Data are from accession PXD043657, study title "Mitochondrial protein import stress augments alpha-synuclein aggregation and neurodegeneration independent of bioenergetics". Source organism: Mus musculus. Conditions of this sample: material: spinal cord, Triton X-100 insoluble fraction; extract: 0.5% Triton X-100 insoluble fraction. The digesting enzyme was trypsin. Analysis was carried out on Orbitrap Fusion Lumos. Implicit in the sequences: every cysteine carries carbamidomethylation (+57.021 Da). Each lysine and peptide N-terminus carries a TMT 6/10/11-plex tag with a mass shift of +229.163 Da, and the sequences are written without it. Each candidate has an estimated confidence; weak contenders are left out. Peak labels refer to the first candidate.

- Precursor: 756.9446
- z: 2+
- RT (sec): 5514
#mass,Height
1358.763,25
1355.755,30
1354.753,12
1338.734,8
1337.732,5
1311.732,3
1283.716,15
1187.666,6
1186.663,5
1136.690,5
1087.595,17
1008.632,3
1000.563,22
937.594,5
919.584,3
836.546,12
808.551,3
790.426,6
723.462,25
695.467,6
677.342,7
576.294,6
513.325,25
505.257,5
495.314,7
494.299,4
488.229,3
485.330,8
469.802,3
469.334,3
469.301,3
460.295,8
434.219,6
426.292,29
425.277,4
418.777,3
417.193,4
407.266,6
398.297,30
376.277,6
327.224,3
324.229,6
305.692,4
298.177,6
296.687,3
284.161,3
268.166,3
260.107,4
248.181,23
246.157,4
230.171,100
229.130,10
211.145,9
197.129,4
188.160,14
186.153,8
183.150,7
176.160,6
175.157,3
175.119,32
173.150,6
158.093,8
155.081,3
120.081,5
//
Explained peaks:
- y1-NH3, 158.093
- y1, 175.119
- PL-CO internal, 183.150
- PL internal, 211.145
- y2-NH3, 229.130
- cleaved tag, 230.171
- y2, 246.157
- AGM internal, 260.107
- VSP internal, 284.161
- SPL internal, 298.177
- PLL internal, 324.229
- b1, 327.224
- a2, 398.297
- y4-NH3, 417.193
- PLLT internal, 425.277
- b2, 426.292
- y4, 434.219
- a3, 485.330
- y5-NH3, 488.229
- b3-H2O, 495.314
- y5, 505.257
- b3, 513.325
- y6, 576.294
- y7, 677.342
- a5, 695.467
- b5, 723.462
- y8, 790.426
- a6, 808.551
- b6, 836.546
- b7-H2O, 919.584
- b7, 937.594
- y10, 1000.563
- b8, 1008.632
- y11, 1087.595
- b10, 1136.690
- y12, 1186.663
- y12 13C, 1187.666
Candidate peptides: {"PVSPLLTAAGMAR": 0.99}
Chemical formula: C64[13C]4H118N17[15N]O18S | Backbone bonds with an ion: 11 of 12